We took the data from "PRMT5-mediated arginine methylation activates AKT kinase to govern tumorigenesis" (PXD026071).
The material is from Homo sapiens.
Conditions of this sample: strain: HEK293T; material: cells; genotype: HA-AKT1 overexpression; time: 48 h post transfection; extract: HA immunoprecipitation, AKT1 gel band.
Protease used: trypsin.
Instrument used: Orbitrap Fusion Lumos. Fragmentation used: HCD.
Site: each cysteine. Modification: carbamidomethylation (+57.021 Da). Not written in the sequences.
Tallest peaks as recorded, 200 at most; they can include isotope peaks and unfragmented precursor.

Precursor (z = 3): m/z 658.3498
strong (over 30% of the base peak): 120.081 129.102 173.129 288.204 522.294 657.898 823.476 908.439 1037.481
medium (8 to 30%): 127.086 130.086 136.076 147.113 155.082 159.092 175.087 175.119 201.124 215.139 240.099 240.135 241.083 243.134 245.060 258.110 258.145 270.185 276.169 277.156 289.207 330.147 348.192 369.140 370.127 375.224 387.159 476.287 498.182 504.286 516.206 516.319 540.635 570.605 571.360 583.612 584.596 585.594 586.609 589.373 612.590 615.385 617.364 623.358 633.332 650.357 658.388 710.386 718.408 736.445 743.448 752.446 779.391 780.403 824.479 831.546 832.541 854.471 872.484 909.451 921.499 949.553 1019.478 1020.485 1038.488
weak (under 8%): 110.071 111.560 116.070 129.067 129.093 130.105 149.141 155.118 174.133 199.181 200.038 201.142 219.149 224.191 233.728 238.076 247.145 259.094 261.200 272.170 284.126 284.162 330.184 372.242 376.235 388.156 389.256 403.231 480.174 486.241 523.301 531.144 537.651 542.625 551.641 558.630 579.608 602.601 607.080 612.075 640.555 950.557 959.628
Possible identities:
#1 SIFKIYAIEEEQFVEK	99%
Formula: C93H141N19O28
Theoretical neutral mass: 1972.0193 Da
Precursor error: +4.2 ppm
Source protein: GATOR2 complex protein WDR24 (WDR24, Q96S15)
Position in protein: 47-62
Organism: Homo sapiens
Order not fixed by the main ion series: S1-I2, Y6-A7, V14-E15
Ion assignments:
F immonium: 120.081
y1-H2O: 129.102
y1-NH3: 130.086
y1-H2O 13C: 130.105
Y immonium: 136.076
y1: 147.113
a2: 173.129
a2 13C: 174.133
b2: 201.124
y2-H2O: 258.145
b3-H2O: 330.184
b3: 348.192
y3: 375.224
internal IFK: 389.256
b7-H2O++: 403.231
b4: 476.287
y4-H2O: 504.286
y4: 522.294
y4 13C: 523.301
b5-H2O: 571.360
b5: 589.373
y5-NH3: 633.332
y5: 650.357
y6: 779.391
b7: 823.476
b7 13C: 824.479
y7: 908.439
y7 13C: 909.451
y8-H2O: 1019.478
y8: 1037.481
y8 13C: 1038.488